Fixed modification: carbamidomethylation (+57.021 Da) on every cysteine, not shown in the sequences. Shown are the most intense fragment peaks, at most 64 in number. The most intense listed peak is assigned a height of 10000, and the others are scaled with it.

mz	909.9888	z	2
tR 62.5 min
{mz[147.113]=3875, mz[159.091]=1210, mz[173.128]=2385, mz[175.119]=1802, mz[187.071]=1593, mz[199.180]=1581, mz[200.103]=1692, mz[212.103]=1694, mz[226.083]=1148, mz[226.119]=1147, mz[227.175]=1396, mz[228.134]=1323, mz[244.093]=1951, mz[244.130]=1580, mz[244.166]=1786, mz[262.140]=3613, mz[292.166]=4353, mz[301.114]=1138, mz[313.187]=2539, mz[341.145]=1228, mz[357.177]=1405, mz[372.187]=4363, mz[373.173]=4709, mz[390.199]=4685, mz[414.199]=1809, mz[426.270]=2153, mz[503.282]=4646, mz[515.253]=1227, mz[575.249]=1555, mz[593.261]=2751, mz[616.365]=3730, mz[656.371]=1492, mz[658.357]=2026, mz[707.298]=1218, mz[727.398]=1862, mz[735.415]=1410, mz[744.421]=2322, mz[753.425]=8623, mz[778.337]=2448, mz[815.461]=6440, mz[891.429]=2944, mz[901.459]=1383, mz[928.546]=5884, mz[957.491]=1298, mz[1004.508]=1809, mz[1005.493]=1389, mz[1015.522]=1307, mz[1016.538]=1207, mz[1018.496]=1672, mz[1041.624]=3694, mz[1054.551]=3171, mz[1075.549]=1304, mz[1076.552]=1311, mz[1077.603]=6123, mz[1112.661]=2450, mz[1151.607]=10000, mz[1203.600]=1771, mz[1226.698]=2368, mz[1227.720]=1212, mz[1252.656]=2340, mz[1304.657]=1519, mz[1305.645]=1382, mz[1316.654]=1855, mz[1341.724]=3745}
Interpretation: GEYKDNALLAQLIQDK - 0.99
Modified residues: none; Molecular formula: C80H131N21O27; Share of listed intensity explained: 62%; Bonds covered: 14 of 15; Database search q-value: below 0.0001; Source protein: Syntaxin-binding protein 1 (STXBP1, A0A6P9FFN3); Location: 193-208; Organism: Zalophus californianus
Annotation:
{mz[147.113]=3875 [y1], mz[159.091]=1210 [?], mz[173.128]=2385 [?], mz[175.119]=1802 [?], mz[187.071]=1593 [b2], mz[199.180]=1581 [int. LL-CO], mz[200.103]=1692 [int. AQ], mz[212.103]=1694 [?], mz[226.083]=1148 [?], mz[226.119]=1147 [?], mz[227.175]=1396 [int. LL], mz[228.134]=1323 [?], mz[244.093]=1951 [int. QD], mz[244.130]=1580 [y2-H2O], mz[244.166]=1786 [?], mz[262.140]=3613 [y2], mz[292.166]=4353 [int. YK], mz[301.114]=1138 [int. DNA], mz[313.187]=2539 [int. LAQ], mz[341.145]=1228 [?], mz[357.177]=1405 [int. IQD], mz[372.187]=4363 [y3-H2O], mz[373.173]=4709 [y3-NH3], mz[390.199]=4685 [y3], mz[414.199]=1809 [int. DNAL], mz[426.270]=2153 [int. LLAQ], mz[503.282]=4646 [y4], mz[515.253]=1227 [?], mz[575.249]=1555 [b5-H2O], mz[593.261]=2751 [b5], mz[616.365]=3730 [y5], mz[656.371]=1492 [?], mz[658.357]=2026 [?], mz[707.298]=1218 [b6], mz[727.398]=1862 [y6-NH3], mz[735.415]=1410 [y13++], mz[744.421]=2322 [y6], mz[753.425]=8623 [?], mz[778.337]=2448 [b7], mz[815.461]=6440 [y7], mz[891.429]=2944 [b8], mz[901.459]=1383 [parent-NH3++], mz[928.546]=5884 [y8], mz[957.491]=1298 [?], mz[1004.508]=1809 [b9], mz[1005.493]=1389 [?], mz[1015.522]=1307 [?], mz[1016.538]=1207 [?], mz[1018.496]=1672 [?], mz[1041.624]=3694 [y9], mz[1054.551]=3171 [?], mz[1075.549]=1304 [b10], mz[1076.552]=1311 [b10 isotope], mz[1077.603]=6123 [?], mz[1112.661]=2450 [y10], mz[1151.607]=10000 [?], mz[1203.600]=1771 [b11], mz[1226.698]=2368 [y11], mz[1227.720]=1212 [?], mz[1252.656]=2340 [?], mz[1304.657]=1519 [?], mz[1305.645]=1382 [?], mz[1316.654]=1855 [?], mz[1341.724]=3745 [y12]}

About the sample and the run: The biological material was derived from Zalophus californianus. Recorded for this sample: material: cerebrospinal fluid; setting: stranded animals in rehabilitation, collected post-mortem. The peptides come from proteins digested with trypsin. Note that the instrument was Orbitrap Fusion Lumos.